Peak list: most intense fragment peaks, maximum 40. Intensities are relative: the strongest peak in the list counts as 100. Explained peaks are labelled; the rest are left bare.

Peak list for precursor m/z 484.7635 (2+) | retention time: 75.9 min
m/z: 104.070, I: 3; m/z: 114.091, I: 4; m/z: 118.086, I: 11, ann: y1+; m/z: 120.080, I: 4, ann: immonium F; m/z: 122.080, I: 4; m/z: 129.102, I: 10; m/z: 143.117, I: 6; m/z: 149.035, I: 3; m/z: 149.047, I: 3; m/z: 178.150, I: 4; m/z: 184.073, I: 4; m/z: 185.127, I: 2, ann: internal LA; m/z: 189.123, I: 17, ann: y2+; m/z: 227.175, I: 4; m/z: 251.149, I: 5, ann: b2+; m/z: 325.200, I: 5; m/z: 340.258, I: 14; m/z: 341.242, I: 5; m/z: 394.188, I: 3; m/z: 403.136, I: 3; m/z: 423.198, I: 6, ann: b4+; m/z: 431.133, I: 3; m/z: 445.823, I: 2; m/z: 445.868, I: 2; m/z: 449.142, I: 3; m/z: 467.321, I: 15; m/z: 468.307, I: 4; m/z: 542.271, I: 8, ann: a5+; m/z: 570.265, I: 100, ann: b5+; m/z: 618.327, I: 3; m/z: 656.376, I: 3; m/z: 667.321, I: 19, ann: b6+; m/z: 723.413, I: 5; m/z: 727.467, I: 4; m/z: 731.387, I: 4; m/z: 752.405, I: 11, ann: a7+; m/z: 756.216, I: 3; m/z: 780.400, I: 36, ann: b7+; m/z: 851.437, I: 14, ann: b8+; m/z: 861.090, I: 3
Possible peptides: {"HLGDFPLAV": 0.99}
Molecular formula: C46H69N11O12
Explained intensity: 65%
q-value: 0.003
Observed mass: 967.512 Da

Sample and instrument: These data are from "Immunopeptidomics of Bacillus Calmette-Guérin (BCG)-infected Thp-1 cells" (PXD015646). Sample details: organism: Homo sapiens infected with Mycobacterium bovis BCG; strain: THP-1; material: macrophage-like cells (PMA-differentiated); treatment: infection with BCG-GFP; extract: HLA class I-bound peptides (W6/32 immunoprecipitation); fraction: pooled odd HPLC fractions. A protease was not used on the sample before the peptides were measured. Acquired on Orbitrap Fusion Lumos.